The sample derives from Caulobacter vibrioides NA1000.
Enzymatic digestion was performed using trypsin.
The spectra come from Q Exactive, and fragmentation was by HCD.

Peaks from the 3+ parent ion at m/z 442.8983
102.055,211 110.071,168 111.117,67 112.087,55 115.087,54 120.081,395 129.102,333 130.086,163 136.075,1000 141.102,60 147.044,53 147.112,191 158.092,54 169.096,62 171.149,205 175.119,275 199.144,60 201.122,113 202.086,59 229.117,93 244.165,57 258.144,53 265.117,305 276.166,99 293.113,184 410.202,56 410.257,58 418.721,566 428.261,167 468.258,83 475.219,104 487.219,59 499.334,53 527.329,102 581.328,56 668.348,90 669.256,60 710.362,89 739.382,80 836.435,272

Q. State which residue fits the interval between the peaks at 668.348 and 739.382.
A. The separation is 71.034, consistent with alanine (A) at residue mass 71.037.

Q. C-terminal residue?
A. R (arginine).

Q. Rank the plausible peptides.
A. YEVVPANHLER
Probability correct: 99%

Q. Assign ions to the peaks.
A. [(175.119, "y1"), (668.348, "y5"), (739.382, "y6"), (836.435, "y7"), (418.721, "y7^2+"), (468.258, "y8^2+"), (293.113, "b2"), (158.092, "y1-NH3"), (265.117, "a2"), (141.102, "internal PA-CO"), (169.096, "internal PA"), (171.149, "internal VV-CO"), (199.144, "internal VV"), (201.122, "internal EV-CO"), (229.117, "internal EV"), (102.055, "imm(E)"), (110.071, "imm(H)"), (112.087, "imm(R-NH3)"), (136.075, "imm(Y)")]

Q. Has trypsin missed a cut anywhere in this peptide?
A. Count: 0.

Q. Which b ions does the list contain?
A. b2.

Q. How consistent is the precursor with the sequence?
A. The calculated value is m/z 442.8982, and the resulting error is +0.2 ppm.

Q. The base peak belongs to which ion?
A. m/z 136.075 is assigned as imm(Y), that is, the immonium ion of tyrosine.